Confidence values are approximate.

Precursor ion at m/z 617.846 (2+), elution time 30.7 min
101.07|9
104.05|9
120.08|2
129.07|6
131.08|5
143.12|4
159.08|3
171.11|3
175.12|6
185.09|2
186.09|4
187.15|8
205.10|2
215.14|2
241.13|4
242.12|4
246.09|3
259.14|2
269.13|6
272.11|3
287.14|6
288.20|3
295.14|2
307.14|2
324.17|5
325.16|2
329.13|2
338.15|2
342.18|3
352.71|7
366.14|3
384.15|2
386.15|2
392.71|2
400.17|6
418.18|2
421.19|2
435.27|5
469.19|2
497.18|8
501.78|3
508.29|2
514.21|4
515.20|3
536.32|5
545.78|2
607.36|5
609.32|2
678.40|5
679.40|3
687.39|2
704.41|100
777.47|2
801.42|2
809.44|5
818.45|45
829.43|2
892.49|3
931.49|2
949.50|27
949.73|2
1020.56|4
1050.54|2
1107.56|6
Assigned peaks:
175.12  y1
288.20  y2
508.29  y4
678.40  y6
777.47  y7
892.49  y8
1020.56  y9
215.14  b2
501.78  y9-18^2
187.15  a2
101.07  imm(Q)
Proposed peptide: TLQDVGLGYIR
Match confidence: 0.90
Modifications: none; Formula: C55H91N15O17; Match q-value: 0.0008; Measured neutral mass: 1233.677 Da; Residues whose order the peaks leave open: T1-L2, G6-L7, G8-Y9
Probable co-eluting peptide: GAGTMNPATFLR (2+), giving b2 129.07, b3 186.09, b4 287.14, b5 418.18, y3 435.27, y4 536.32, y5 607.36, y6 704.41, y7 818.45, y8 949.50, y9 1050.54, y10 1107.56

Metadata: In terms of species, the sample is from Desulfofundulus sp. TPOSR. The sample: strain: TPOSR (DSM 110707); genome: GCF_011393055.1; material: cells; treatment: lactate (20 mM) as electron donor; time: mid-exponential phase. enzyme=trypsin. Acquisition details: instrument Orbitrap Exploris 480, fragmentation HCD.